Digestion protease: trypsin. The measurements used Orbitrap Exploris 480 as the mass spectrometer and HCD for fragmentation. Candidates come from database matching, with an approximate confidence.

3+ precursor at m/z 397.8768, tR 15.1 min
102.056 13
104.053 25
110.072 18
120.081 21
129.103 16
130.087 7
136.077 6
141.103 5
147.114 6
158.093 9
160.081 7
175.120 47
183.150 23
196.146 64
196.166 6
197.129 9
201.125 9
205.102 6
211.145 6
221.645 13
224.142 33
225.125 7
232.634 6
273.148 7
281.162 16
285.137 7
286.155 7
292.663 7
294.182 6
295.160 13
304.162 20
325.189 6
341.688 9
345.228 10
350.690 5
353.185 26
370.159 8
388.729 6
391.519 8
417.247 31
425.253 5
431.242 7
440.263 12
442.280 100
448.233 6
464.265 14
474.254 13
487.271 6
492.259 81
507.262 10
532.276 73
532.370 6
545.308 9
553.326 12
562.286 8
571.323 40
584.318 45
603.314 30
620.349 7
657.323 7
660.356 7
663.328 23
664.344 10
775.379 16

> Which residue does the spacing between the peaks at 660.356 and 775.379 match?
For a gap of 115.023, the match is aspartate (D), with residue mass 115.027.

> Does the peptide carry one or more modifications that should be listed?
None.

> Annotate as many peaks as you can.
175.120 y1 +R | 304.162 y2 +E | 417.247 y3 +I | 532.276 y4 +D | 603.314 y5 +A | 350.690 y6 2+ +P | 492.259 b4 | 295.160 b5 2+ +P | 660.356 b6 +A | 775.379 b7 +D | 158.093 y1-NH3 | 286.155 y2-H2O | 474.254 b4-H2O | 464.265 a4 | 102.056 immonium E | 120.081 immonium F

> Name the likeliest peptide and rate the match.
  FRTSPADIER [99%]

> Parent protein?
Hydrophobe/amphiphile efflux-1 family RND transporter (C3Y92_18235, A0A4P6I4X7, Solidesulfovibrio carbinolicus), residues 777 to 786.

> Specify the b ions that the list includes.
b4, b5, b6 and b7.

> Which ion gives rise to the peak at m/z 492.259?
You are looking at b4 at m/z 492.259, which corresponds to the first 4 residues (FRTS), charge 1+.

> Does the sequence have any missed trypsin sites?
missed=1; after R2.